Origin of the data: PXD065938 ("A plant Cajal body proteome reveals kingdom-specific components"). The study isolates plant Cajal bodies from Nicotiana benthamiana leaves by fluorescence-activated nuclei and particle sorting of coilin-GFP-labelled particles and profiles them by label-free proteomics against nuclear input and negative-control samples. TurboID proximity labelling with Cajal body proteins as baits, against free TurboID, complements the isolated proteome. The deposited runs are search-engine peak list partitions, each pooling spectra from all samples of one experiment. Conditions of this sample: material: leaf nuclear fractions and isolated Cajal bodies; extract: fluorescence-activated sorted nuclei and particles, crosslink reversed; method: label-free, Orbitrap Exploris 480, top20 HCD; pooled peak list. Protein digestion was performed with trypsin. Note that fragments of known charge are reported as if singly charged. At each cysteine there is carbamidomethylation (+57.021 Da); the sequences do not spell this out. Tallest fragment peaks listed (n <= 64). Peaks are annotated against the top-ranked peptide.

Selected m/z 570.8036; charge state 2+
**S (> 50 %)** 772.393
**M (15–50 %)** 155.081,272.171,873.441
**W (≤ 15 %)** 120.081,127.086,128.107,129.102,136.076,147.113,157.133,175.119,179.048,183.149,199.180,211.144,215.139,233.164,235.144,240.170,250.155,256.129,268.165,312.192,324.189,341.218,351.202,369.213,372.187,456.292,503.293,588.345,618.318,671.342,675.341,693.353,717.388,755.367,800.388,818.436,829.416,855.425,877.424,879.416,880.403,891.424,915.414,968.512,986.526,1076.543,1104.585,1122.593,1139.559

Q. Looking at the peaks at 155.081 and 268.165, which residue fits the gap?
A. Gap: 113.084 | Match: leucine or isoleucine (L/I) | Residue mass: 113.084

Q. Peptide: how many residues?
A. A total of 11 residues.

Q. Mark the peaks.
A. y1 175.119; y4 503.293; y5 618.318; y6 675.341; y7 772.393; y8 873.441; y9 986.526; b2 155.081; b3 268.165; b4 369.213; y7-NH3 755.367; y8-H2O 855.425; y9-H2O 968.512; b3-H2O 250.155; b4-H2O 351.202; a2 127.086; a3 240.170; a4 341.218; PI-CO internal 183.149; PI internal 211.144; IT internal 215.139; TPG internal 256.129; PIT internal 312.192

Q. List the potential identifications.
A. {"GPITPGDTQVR": "99%"}